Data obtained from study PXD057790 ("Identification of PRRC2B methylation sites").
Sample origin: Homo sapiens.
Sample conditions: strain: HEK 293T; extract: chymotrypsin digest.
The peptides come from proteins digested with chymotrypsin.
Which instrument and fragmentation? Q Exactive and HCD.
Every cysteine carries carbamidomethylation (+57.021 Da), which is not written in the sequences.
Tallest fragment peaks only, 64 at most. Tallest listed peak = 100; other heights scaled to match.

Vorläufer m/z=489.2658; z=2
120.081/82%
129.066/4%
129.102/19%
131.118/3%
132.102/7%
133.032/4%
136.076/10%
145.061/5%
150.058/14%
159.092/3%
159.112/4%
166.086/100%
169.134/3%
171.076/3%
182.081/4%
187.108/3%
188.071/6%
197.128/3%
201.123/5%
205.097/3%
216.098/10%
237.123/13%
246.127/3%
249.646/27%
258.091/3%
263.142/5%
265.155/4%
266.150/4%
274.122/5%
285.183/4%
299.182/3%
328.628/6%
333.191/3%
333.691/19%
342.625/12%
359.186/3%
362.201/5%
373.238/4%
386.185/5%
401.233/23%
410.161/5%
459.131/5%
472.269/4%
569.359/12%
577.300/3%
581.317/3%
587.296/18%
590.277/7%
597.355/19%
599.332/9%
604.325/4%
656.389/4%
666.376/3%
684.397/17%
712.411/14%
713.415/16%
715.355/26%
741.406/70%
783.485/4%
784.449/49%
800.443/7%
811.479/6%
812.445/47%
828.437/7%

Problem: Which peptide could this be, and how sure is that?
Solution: RMLPVSGAF
Probability: 0.99
Close rivals: -

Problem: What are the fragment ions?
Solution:
| m/z | ion |
|---|---|
| 120.081 | immonium F |
| 129.066 | internal GA |
| 145.061 | internal SG |
| 159.112 | internal VS-28 |
| 166.086 | y1 |
| 169.134 | internal PV-28 |
| 187.108 | internal VS |
| 197.128 | internal PV |
| 216.098 | internal SGA |
| 237.123 | y2 |
| 249.646 | b4^2 |
| 299.182 | b5^2 |
| 333.691 | b6-18^2 |
| 362.201 | b7-18^2 |
| 373.238 | a3 |
| 401.233 | b3 |
| 569.359 | a5 |
| 577.300 | y6 |
| 597.355 | b5 |
| 666.376 | b6-18 |
| 713.415 | a7 |
| 741.406 | b7 |
| 784.449 | a8 |
| 812.445 | b8 |

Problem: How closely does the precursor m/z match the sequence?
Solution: Referenced to the computed m/z of 489.2655, the error is +0.6 ppm.

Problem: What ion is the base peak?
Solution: The peak at m/z 166.086 is y1: the last residue (F), charge 1+.

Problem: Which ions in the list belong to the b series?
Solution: b3, b4, b5, b7 and b8.

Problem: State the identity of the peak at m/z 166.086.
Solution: m/z 166.086 is due to y1, that is, the last residue (F), charge 1+.